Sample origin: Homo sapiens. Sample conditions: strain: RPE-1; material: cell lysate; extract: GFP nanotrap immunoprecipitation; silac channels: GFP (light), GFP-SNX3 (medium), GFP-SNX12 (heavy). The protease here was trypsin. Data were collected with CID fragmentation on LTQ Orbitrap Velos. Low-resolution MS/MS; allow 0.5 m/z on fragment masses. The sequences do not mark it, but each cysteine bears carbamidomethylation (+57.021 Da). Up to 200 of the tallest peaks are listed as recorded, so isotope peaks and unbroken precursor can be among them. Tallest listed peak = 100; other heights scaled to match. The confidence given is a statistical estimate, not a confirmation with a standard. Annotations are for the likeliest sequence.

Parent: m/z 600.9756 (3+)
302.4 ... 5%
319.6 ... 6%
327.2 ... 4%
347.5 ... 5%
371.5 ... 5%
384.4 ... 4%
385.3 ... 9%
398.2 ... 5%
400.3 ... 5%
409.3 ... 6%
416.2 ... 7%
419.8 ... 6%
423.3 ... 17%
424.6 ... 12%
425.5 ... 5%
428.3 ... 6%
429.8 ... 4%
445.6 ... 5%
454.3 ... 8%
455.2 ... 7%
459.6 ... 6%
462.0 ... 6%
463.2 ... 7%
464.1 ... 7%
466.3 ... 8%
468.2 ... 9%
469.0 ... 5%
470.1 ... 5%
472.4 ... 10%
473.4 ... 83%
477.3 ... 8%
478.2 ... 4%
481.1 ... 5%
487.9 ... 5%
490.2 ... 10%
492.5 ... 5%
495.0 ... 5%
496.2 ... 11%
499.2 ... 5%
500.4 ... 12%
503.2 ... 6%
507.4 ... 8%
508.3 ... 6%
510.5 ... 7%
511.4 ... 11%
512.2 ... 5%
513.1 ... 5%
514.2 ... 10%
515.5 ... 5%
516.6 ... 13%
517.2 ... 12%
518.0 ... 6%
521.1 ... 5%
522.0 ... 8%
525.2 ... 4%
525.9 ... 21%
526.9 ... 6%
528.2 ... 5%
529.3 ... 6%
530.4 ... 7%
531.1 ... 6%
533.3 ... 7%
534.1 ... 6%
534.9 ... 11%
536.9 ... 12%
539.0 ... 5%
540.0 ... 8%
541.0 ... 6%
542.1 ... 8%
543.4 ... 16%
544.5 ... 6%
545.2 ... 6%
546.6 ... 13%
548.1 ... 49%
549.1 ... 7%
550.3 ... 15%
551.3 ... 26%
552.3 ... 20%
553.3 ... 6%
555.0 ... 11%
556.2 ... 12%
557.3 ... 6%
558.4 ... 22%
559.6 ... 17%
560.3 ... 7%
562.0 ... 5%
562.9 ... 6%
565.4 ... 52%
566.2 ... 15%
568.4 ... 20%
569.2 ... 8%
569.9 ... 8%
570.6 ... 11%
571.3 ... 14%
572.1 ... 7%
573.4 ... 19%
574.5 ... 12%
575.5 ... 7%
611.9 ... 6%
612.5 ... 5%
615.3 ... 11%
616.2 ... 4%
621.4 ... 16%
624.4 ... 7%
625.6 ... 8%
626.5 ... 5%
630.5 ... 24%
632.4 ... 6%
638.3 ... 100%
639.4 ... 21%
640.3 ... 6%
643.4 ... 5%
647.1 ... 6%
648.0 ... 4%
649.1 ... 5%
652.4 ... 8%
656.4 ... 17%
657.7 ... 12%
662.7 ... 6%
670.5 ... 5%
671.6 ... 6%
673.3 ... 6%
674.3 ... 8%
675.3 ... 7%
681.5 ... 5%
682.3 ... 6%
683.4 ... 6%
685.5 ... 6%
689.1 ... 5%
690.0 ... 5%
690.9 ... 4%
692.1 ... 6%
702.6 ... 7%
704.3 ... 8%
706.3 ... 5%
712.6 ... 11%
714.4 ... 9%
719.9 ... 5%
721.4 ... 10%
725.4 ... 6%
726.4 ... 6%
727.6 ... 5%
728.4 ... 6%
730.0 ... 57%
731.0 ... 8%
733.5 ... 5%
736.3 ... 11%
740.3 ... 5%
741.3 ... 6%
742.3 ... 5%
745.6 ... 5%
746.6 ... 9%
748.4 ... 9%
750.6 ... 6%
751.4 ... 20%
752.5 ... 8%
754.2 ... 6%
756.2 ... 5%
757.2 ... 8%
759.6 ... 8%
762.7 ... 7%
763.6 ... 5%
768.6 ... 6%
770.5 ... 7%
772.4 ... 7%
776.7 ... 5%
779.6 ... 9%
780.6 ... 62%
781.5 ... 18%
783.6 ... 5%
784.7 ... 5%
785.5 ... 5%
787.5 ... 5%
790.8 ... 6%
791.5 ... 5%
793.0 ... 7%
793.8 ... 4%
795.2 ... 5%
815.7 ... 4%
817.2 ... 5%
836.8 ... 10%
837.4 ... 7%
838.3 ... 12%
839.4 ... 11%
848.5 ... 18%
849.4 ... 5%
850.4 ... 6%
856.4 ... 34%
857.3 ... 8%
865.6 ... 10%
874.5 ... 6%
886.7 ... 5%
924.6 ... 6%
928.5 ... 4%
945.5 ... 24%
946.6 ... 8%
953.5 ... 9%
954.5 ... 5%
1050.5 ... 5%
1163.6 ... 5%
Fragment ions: 423.3 (y3); 551.3 (y4); 638.3 (y5); 751.4 (y6); 848.5 (y7); 945.5 (y8); 473.4 (y8++); 656.4 (y11++); 730.0 (y12++); 780.6 (y13++); 865.6 (y15++); 490.2 (b5); 856.4 (b8); 953.5 (b9); 525.9 (b10++); 1163.6 (b11); 573.4 (b11-H2O++); 639.4 (y5 13C); 752.5 (y6 13C); 849.4 (y7 13C); 857.3 (b8 13C); 946.6 (y8 13C); 954.5 (b9 13C)
Top candidate: AGLTFNHDPPLSQNQR[Label:13C(6)] (prob. 0.99)
Modifications: a heavy SILAC label on R16
Formula: C71[13C]6H119N25O25
Theoretical neutral mass: 1799.9010 Da
Bond coverage: 10 of 15
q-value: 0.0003
Species: Homo sapiens
Order taken from the database: G2-L3, N6-D8, N14-R16